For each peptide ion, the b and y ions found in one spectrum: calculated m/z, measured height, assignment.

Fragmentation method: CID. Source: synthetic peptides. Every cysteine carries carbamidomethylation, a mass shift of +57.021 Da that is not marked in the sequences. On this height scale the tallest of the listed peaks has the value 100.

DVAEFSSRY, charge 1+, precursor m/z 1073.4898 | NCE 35
[
peak 415.182 / 2 <b4>
peak 425.214 / 2 <y3>
peak 512.246 / 1 <y4>
peak 562.251 / 2 <b5>
peak 649.283 / 1 <b6>
peak 659.315 / 29 <y5>
peak 788.357 / 2 <y6>
peak 859.394 / 4 <y7>
peak 892.416 / 15 <b8>
peak 958.463 / 100 <y8>
]

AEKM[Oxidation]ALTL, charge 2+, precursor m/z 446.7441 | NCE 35
[
peak 132.102 / 8 <y1>
peak 201.087 / 28 <b2>
peak 233.150 / 74 <y2>
peak 329.182 / 3 <b3>
peak 330.673 / 3 <b6++>
peak 346.234 / 9 <y3>
peak 381.197 / 76 <b7++>
peak 411.225 / 6 <y7++>
peak 417.271 / 2 <y4>
peak 476.217 / 4 <b4>
peak 547.254 / 16 <b5>
peak 564.306 / 5 <y5>
peak 660.339 / 100 <b6>
peak 692.401 / 61 <y6>
peak 761.386 / 53 <b7>
peak 821.444 / 1 <y7>
]

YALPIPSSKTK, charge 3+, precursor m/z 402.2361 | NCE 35
[
peak 147.113 / 2 <y1>
peak 235.108 / 50 <b2>
peak 324.190 / 69 <y6++>
peak 348.192 / 23 <b3>
peak 380.732 / 2 <y7++>
peak 429.258 / 96 <y8++>
peak 445.245 / 17 <b4>
peak 463.287 / 2 <y4>
peak 485.800 / 100 <y9++>
peak 521.319 / 30 <y10++>
peak 550.320 / 6 <y5>
peak 558.329 / 17 <b5>
peak 647.372 / 45 <y6>
]

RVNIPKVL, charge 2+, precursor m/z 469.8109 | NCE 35
[
peak 231.170 / 11 <y2>
peak 290.682 / 2 <b5++>
peak 354.729 / 6 <b6++>
peak 370.220 / 3 <b3>
peak 404.264 / 100 <b7++>
peak 456.318 / 12 <y4>
peak 483.304 / 40 <b4>
peak 580.357 / 2 <b5>
peak 708.452 / 37 <b6>
]

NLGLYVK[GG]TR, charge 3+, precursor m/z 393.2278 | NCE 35
[
peak 175.119 / 2 <y1>
peak 228.134 / 6 <b2>
peak 259.656 / 4 <y3++>
peak 276.167 / 4 <y2>
peak 285.156 / 2 <b3>
peak 309.190 / 3 <y4++>
peak 447.264 / 2 <y6++>
peak 451.758 / 2 <b7++>
peak 475.775 / 20 <y7++>
peak 502.282 / 2 <b8++>
peak 518.305 / 5 <y3>
peak 532.317 / 12 <y8++>
peak 561.303 / 100 <b5>
]

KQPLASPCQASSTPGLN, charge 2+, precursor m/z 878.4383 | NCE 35
[
peak 257.161 / 1 <b2>
peak 400.219 / 72 <y4>
peak 467.298 / 6 <b4>
peak 501.267 / 10 <y5>
peak 538.335 / 19 <b5>
peak 588.299 / 3 <y6>
peak 625.367 / 24 <b6>
peak 675.331 / 6 <y7>
peak 678.832 / 3 <b13++>
peak 722.420 / 1 <b7>
peak 746.368 / 6 <y8>
peak 755.870 / 3 <b15++>
peak 812.412 / 56 <b16++>
peak 1010.509 / 8 <b9>
peak 1081.546 / 16 <b10>
peak 1131.510 / 32 <y11>
peak 1168.578 / 13 <b11>
peak 1218.542 / 22 <y12>
peak 1255.610 / 14 <b12>
peak 1289.579 / 7 <y13>
peak 1356.658 / 100 <b13>
peak 1499.716 / 15 <y15>
]

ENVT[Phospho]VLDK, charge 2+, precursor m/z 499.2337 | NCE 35
[
peak 147.113 / 11 <y1>
peak 244.093 / 12 <b2>
peak 262.140 / 85 <y2>
peak 328.157 / 1 <y5++>
peak 343.161 / 5 <b3>
peak 375.224 / 88 <y3>
peak 377.691 / 13 <y6++>
peak 434.712 / 3 <y7++>
peak 474.292 / 25 <y4>
peak 524.175 / 1 <b4>
peak 623.244 / 3 <b5>
peak 655.306 / 100 <y5>
peak 736.328 / 6 <b6>
peak 754.375 / 18 <y6>
peak 851.355 / 4 <b7>
peak 868.418 / 1 <y7>
]

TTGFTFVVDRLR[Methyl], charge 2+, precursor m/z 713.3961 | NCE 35
[
peak 260.124 / 3 <b3>
peak 302.219 / 30 <y2>
peak 386.245 / 2 <y6++>
peak 407.193 / 5 <b4>
peak 458.320 / 100 <y3>
peak 459.780 / 23 <y7++>
peak 508.240 / 4 <b5>
peak 510.303 / 7 <y8++>
peak 562.790 / 3 <b10++>
peak 573.347 / 5 <y4>
peak 583.838 / 5 <y9++>
peak 612.348 / 20 <y10++>
peak 619.332 / 13 <b11++>
peak 655.309 / 26 <b6>
peak 662.872 / 10 <y11++>
peak 672.415 / 5 <y5>
peak 754.377 / 20 <b7>
peak 771.484 / 4 <y6>
peak 853.445 / 5 <b8>
peak 918.552 / 3 <y7>
peak 968.472 / 26 <b9>
peak 1019.600 / 3 <y8>
peak 1166.668 / 1 <y9>
peak 1223.690 / 6 <y10>
peak 1237.658 / 1 <b11>
]

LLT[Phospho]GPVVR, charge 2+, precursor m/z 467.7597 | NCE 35
[
peak 175.119 / 11 <y1>
peak 227.175 / 44 <b2>
peak 235.658 / 3 <y4++>
peak 264.169 / 1 <y5++>
peak 274.187 / 10 <y2>
peak 354.676 / 2 <y6++>
peak 373.256 / 6 <y3>
peak 408.189 / 45 <b3>
peak 411.218 / 19 <y7++>
peak 527.330 / 76 <y5>
peak 661.332 / 3 <b6>
peak 708.344 / 100 <y6>
peak 760.400 / 4 <b7>
peak 821.428 / 6 <y7>
]

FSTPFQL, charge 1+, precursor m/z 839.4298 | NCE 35
[
peak 260.160 / 6 <y2>
peak 407.229 / 2 <y3>
peak 504.282 / 100 <y4>
peak 580.277 / 4 <b5>
peak 605.329 / 24 <y5>
peak 708.335 / 18 <b6>
]

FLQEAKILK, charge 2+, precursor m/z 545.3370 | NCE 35
[
peak 251.192 / 3 <y4++>
peak 260.197 / 19 <y2>
peak 261.160 / 46 <b2>
peak 351.231 / 3 <y6++>
peak 359.200 / 8 <b6++>
peak 373.281 / 5 <y3>
peak 389.218 / 54 <b3>
peak 415.742 / 45 <b7++>
peak 472.284 / 38 <b8++>
peak 501.376 / 35 <y4>
peak 518.261 / 100 <b4>
peak 572.413 / 22 <y5>
peak 589.298 / 21 <b5>
peak 701.456 / 42 <y6>
peak 717.393 / 15 <b6>
peak 829.514 / 67 <y7>
peak 830.477 / 47 <b7>
peak 942.598 / 13 <y8>
peak 943.561 / 17 <b8>
]